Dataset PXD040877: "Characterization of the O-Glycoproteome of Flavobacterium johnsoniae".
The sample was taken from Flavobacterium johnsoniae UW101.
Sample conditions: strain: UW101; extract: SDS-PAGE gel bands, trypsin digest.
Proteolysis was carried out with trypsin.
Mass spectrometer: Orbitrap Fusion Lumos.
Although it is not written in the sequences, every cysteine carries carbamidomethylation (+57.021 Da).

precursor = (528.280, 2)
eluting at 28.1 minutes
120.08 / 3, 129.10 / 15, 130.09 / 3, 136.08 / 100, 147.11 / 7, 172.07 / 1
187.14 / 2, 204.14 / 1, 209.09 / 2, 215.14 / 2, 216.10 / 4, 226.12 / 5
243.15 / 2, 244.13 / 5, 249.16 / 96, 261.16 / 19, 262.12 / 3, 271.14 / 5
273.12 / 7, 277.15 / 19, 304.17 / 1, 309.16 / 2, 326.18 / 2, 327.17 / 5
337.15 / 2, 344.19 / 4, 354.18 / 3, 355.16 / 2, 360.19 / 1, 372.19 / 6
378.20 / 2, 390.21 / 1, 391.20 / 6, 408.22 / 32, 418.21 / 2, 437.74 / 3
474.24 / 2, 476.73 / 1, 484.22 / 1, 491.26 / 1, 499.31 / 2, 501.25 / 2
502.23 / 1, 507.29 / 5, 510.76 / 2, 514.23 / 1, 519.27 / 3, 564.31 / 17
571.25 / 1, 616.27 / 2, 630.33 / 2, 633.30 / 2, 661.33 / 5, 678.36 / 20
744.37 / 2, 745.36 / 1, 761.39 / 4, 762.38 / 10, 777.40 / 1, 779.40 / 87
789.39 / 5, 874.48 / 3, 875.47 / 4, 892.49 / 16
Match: YLTNGVFNK (prob. 99%)
PTMs: none
Elemental formula: C49H74N12O14
Share of listed intensity explained: 90%
Bonds covered: 8 of 8
Matched peaks:
147.11	y1
261.16	y2
408.22	y3
507.29	y4
564.31	y5
678.36	y6
779.40	y7
892.49	y8
277.15	b2
378.20	b3
129.10	y1-H2O
130.09	y1-NH3
243.15	y2-H2O
244.13	y2-NH3
390.21	y3-H2O
391.20	y3-NH3
661.33	y6-NH3
761.39	y7-H2O
762.38	y7-NH3
874.48	y8-H2O
437.74	y8-H2O 2+
360.19	b3-H2O
474.24	b4-H2O
630.33	b6-H2O
777.40	b7-H2O
249.16	a2
519.27	precursor-H2O 2+
172.07	internal NG
187.14	internal LT-CO
215.14	internal LT
216.10	internal TN
262.12	internal FN
271.14	internal NGV
273.12	internal TNG
304.17	internal GVF
372.19	internal TNGV
418.21	internal NGVF
120.08	immonium F
136.08	immonium Y